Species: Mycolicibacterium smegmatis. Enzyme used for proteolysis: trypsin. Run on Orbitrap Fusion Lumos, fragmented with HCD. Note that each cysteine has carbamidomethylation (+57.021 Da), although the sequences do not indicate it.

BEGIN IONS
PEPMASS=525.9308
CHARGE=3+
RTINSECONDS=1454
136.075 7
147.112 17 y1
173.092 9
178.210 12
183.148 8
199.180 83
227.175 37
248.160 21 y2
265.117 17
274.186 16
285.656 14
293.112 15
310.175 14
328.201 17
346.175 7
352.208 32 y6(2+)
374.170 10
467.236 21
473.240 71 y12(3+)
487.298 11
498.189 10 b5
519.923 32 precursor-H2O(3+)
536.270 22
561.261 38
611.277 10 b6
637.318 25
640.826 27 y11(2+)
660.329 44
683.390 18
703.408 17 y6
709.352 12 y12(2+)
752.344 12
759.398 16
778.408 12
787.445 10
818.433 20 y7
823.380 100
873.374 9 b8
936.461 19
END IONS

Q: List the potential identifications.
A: ASHSDIFDGIRETK
Match confidence: 0.99
Looks chimeric with: ILADTPEYK [z=2] - 227.175 (b2) | 310.175 (y2) | 536.270 (y4) | 637.318 (y5) | 752.344 (y6) | 823.380 (y7) | 936.461 (y8)